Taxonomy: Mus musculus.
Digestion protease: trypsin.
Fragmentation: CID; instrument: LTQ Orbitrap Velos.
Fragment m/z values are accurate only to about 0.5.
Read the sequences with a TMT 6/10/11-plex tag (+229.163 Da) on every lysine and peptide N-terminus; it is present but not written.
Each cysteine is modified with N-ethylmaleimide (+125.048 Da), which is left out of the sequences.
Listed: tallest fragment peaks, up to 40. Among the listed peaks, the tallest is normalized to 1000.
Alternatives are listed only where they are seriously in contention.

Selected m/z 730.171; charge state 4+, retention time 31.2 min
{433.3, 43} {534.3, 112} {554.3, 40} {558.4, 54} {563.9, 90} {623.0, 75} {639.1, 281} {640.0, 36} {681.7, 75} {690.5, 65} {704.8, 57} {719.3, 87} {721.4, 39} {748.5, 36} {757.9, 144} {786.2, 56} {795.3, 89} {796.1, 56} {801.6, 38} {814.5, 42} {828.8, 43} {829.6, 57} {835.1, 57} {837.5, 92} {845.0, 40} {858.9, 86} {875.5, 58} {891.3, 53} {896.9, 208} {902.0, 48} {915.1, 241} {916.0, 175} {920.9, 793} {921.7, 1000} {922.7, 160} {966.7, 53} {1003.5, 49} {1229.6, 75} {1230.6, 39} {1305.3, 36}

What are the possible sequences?
NATIKEESKPEQCLTGK
Estimated probability: 99%

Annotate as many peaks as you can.
y2 +GK	433.3
y3 +T	534.3
y5 +CL	875.5
y6 +Q	1003.5
y8 +PE	1229.6
y10 2+ +SK	837.5
y11 2+ +E	902.0
y12 2+ +E	966.7
y14 3+ +IK	801.6
y16 3+ +AT	858.9
b7 2+	623.0
b9 2+ +SK	845.0
b9 3+	563.9
b13 3+ or y13-H2O 3+	757.9
y8 M+1	1230.6